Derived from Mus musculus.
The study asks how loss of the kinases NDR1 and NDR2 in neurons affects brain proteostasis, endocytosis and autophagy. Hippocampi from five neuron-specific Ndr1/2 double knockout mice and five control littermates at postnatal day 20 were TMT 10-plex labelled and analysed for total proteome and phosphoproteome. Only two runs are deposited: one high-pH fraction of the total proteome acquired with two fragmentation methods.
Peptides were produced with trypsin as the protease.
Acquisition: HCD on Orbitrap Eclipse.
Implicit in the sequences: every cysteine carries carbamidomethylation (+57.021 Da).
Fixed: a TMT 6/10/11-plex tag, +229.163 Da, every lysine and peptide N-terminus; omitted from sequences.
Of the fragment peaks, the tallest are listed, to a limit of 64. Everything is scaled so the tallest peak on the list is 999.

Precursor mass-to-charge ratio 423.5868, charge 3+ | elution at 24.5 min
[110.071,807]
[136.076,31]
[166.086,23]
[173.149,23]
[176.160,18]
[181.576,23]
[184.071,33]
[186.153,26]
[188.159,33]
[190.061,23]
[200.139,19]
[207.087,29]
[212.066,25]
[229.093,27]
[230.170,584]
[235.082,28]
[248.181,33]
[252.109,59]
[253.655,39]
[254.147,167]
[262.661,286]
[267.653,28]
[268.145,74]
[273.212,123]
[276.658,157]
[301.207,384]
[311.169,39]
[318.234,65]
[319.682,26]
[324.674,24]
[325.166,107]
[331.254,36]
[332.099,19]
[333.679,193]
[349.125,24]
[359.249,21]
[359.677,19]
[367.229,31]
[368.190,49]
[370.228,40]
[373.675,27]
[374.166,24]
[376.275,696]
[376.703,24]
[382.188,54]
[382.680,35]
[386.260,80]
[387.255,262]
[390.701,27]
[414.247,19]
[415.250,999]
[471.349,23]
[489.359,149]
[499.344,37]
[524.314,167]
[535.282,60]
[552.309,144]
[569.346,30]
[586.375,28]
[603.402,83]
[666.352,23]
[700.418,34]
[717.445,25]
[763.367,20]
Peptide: ANHNNIK
Confidence: 0.99
Elemental formula: C49[13C]8H95N15[15N]2O15; Monoisotopic mass: 1267.7403 Da; Precursor error: -1.3 ppm; Matched intensity: 78%; Source protein: Rho GTPase-activating protein 44 (Arhgap44, Q5SSM3); Residues: 373-379; Neutral mass: 1267.739 Da
Labelled peaks:
- 415.250: b2
- 110.071: imm(H)
- 376.275: y1
- 230.170: whole tag
- 301.207: b1
- 387.255: a2
- 333.679: b4(2+)
- 524.314: a3
- 276.658: b3(2+)
- 489.359: y2
- 552.309: b3
- 273.212: a1
- 325.166: b4-NH3(2+)
- 603.402: y3
- 268.145: b3-NH3(2+)
- 535.282: b3-NH3
- 252.109: internal NH
- 382.188: b5-NH3(2+)
- 700.418: y4-NH3
- 267.653: b3-H2O(2+)
- 586.375: y3-NH3
- 390.701: b5(2+)
- 229.093: internal NN
- 717.445: y4
- 324.674: b4-H2O(2+)
- 471.349: y2-H2O
- 666.352: b4
- 359.249: y1-NH3
- 763.367: b5-NH3